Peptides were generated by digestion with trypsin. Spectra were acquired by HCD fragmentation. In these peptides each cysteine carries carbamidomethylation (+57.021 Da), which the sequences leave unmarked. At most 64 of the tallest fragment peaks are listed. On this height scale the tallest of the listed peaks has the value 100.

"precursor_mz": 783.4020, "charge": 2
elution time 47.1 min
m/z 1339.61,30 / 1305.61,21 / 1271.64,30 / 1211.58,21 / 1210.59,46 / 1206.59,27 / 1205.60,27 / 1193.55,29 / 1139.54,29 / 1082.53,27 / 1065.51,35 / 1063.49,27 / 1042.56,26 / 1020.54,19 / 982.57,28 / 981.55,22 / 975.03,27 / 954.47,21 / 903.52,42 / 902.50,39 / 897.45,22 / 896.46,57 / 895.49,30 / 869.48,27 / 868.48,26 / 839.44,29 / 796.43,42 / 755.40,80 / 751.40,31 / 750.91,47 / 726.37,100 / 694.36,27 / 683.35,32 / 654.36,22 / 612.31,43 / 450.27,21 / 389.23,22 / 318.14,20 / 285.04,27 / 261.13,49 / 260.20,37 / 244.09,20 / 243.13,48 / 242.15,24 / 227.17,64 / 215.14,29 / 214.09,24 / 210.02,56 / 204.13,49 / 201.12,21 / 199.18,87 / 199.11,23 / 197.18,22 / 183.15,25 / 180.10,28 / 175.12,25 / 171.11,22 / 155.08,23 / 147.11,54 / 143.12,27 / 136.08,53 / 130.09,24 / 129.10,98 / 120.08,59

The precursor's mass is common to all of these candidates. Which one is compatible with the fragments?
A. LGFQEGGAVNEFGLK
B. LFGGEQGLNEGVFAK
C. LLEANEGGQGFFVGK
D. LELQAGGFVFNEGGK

(C)

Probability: 99%
Peak identities: 147.11 is y1; 204.13 is y2; 450.27 is y4; 654.36 is y6; 839.44 is y8; 896.46 is y9; 1139.54 is y11; 1210.59 is y12; 1339.61 is y13; 227.17 is b2; 129.10 is y1-H2O; 130.09 is y1-NH3; 1193.55 is y12-NH3; 199.18 is a2; 244.09 is internal EGG; 120.08 is Imm-F